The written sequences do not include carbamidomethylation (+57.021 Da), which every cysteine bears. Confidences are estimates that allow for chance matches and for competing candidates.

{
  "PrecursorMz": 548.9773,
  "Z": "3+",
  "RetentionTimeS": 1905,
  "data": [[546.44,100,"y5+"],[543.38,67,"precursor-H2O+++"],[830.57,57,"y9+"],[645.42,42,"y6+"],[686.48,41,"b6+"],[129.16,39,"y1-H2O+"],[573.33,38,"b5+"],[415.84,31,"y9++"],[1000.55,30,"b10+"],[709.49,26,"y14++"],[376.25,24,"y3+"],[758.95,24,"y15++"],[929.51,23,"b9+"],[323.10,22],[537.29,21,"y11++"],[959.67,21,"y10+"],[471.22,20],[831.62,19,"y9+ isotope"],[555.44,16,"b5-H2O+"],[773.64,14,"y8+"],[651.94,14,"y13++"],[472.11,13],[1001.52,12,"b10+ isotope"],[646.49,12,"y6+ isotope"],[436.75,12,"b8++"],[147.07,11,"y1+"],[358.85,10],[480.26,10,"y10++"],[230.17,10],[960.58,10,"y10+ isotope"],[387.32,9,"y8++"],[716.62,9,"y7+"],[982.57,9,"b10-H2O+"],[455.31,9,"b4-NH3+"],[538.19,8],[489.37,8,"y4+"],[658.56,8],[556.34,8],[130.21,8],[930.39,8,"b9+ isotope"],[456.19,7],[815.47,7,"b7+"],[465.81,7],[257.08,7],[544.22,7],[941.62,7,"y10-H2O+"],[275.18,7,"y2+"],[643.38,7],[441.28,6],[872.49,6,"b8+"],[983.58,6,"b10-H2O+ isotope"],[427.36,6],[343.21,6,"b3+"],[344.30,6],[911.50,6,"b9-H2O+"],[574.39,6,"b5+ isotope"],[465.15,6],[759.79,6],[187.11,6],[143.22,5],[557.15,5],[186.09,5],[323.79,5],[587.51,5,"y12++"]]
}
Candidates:
  KVDETLEGGAVGLTKK: 99%
Mods: none; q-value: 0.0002; Source protein: Small ribosomal subunit protein uS2 (rpsB, A9W4G3); Taxon: Methylorubrum extorquens; Observed mass: 1643.910 Da; Order not fixed by the main ion series: none

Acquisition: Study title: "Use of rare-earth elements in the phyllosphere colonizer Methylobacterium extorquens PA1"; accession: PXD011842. The origin of the sample is Methylorubrum extorquens PA1. Conditions of this sample: strain: PA1; material: bacterial cells. Protein digestion was performed with trypsin. Instrument = Orbitrap Fusion; fragmentation = HCD. The fragment scans are low resolution (about ±0.5 m/z).